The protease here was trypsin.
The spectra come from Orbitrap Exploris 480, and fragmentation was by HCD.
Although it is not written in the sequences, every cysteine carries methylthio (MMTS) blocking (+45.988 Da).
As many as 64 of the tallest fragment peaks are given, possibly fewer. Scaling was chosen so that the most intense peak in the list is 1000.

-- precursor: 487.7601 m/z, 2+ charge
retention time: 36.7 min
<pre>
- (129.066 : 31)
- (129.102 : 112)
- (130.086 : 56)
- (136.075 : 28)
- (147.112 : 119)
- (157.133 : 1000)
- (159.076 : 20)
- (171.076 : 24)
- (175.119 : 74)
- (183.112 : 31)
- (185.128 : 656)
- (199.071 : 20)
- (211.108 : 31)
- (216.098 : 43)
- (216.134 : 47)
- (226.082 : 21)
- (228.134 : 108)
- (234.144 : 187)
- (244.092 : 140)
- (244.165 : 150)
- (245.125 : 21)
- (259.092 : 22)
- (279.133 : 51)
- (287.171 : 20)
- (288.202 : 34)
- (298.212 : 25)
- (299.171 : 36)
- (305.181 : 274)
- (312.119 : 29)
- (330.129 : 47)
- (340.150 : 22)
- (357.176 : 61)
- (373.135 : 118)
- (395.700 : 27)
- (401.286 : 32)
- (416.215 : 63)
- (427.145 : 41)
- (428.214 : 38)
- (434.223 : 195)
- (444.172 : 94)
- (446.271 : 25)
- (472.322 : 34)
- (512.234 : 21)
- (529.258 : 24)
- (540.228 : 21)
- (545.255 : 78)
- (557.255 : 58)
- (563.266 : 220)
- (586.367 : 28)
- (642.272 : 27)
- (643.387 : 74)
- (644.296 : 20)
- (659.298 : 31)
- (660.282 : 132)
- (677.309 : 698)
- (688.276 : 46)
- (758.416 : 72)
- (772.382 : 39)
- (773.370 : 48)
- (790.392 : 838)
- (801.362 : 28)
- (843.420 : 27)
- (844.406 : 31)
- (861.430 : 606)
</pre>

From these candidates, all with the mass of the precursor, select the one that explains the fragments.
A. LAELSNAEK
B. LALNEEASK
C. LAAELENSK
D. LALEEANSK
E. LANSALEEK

LALNEEASK, listed as B.

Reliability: 99%
Peak labels:
- y1, 147.112
- y2, 234.144
- y3, 305.181
- y4, 434.223
- y5, 563.266
- y6, 677.309
- y7, 790.392
- y7++, 395.700
- y8, 861.430
- b2, 185.128
- b3, 298.212
- y1-H2O, 129.102
- y1-NH3, 130.086
- y2-H2O, 216.134
- y3-H2O, 287.171
- y4-H2O, 416.215
- y5-H2O, 545.255
- y6-H2O, 659.298
- y6-NH3, 660.282
- y7-H2O, 772.382
- y7-NH3, 773.370
- y8-H2O, 843.420
- y8-NH3, 844.406
- a2, 157.133
- internal-AS, 159.076
- internal-NE-CO, 216.098
- internal-NE-H2O, 226.082
- internal-LN, 228.134
- internal-NE, 244.092
- internal-EE, 259.092
- internal-ALN, 299.171
- internal-EEA-H2O, 312.119
- internal-EEA, 330.129
- internal-LNE, 357.176
- internal-NEE, 373.135
- internal-ALNE, 428.214
- internal-NEEA, 444.172